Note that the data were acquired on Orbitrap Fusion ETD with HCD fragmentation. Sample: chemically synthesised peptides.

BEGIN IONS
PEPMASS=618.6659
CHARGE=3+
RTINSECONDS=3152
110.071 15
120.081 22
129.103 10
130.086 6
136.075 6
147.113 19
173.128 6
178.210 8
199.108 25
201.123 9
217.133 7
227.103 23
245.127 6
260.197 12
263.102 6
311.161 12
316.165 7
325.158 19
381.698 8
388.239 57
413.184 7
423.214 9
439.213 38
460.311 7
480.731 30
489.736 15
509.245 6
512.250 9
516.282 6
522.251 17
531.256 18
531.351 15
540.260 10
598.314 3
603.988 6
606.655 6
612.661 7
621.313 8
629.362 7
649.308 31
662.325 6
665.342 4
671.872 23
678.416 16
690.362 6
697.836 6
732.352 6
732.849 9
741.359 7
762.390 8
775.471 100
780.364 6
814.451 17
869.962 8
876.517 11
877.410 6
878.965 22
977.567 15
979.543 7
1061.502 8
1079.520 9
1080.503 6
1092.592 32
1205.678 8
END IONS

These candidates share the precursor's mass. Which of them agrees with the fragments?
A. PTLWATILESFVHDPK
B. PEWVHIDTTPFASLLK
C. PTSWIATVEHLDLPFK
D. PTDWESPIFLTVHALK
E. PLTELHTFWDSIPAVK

Candidate B: PEWVHIDTTPFASLLK. The b and y ions that match come to 3 for A, 29 for B, 4 for C, 5 for D and 2 for E.

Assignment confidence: 99%
Assigned peaks: 110.07 imm H, 120.08 imm F, 129.10 y1-H2O, 130.09 y1-NH3, 147.11 y1, 173.13 int SL-CO, 199.11 a2, 201.12 int SL, 217.13 int PF-CO, 227.10 b2, 245.13 int PF, 260.20 y2, 316.17 int PFA, 325.16 b5++, 381.70 b6++, 388.24 y7++, 413.18 b3, 423.21 int WVH, 439.21 b7++, 460.31 y4, 480.73 b8-H2O++, 489.74 b8++, 512.25 b4, 516.28 int PFASL, 531.26 b9-H2O++, 531.35 y5, 540.26 b9++, 612.66 precursor-H2O+++, 621.31 a5, 629.36 int PFASLL, 649.31 b5, 662.33 b11++, 671.87 y12++, 678.42 y6, 697.84 b12++, 732.35 b13-H2O++, 732.85 b13-H2O++ 13C, 741.36 b13++, 762.39 b6, 775.47 y7, 814.45 y14++, 869.96 y15-H2O++, 876.52 y8, 877.41 b7, 878.97 y15++, 977.57 y9, 1061.50 b9-H2O, 1079.52 b9, 1092.59 y10, 1205.68 y11